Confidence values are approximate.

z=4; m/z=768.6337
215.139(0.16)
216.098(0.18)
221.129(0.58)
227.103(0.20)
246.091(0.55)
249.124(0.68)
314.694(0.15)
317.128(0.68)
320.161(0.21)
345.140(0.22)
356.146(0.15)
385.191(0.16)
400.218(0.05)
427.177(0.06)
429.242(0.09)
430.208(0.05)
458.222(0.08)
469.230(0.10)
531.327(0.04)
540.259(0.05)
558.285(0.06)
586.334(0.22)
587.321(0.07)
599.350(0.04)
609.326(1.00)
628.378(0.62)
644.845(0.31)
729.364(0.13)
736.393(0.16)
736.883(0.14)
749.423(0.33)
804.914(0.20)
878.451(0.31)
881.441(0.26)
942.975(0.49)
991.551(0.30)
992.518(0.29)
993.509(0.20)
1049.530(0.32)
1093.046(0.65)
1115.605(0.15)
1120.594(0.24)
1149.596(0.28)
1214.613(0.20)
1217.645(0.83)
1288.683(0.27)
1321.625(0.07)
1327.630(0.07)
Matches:
- MNALTNELSNVEFHCGRAEDLVPGLVSR (90%)
Mods: none | Theoretical neutral mass: 3070.4964 Da | Mass error: +3.0 ppm | Explained intensity: 43% | Bonds covered: 13 of 27 | Taxon: Mus musculus | Order taken from the database: M1-N2, T5-E7, C15-V22, G24-R28
What each peak is: 246.091 [b2] | 314.694 [y6(2+)] | 317.128 [b3] | 345.140 [internal-TNE] | 400.218 [internal-NALT] | 430.208 [b4] | 458.222 [internal-LTNE] | 531.327 [y5] | 628.378 [y6] | 736.393 [y14(2+)] | 804.914 [y15(2+)] | 878.451 [y16(2+)] | 881.441 [y24(3+)] | 942.975 [y17(2+)] | 992.518 [y18(2+)] | 1049.530 [y19(2+)] | 1093.046 [y20(2+)] | 1149.596 [y21(2+)]
Likely interfering peptide: TFAPEEISAMVLTK (2+, m/z 768.90): 249.124 [b2] | 320.161 [b3] | 749.423 [y7] | 991.551 [y9] | 1120.594 [y10] | 1217.645 [y11] | 1288.683 [y12]

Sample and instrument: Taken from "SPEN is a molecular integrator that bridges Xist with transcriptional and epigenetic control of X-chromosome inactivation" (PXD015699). The sample originates from Mus musculus. Conditions of this sample: material: nuclear extract; extract: GFP-trap immunoprecipitate. Digest: trypsin. Spectra were recorded on Q Exactive HF-X using HCD fragmentation.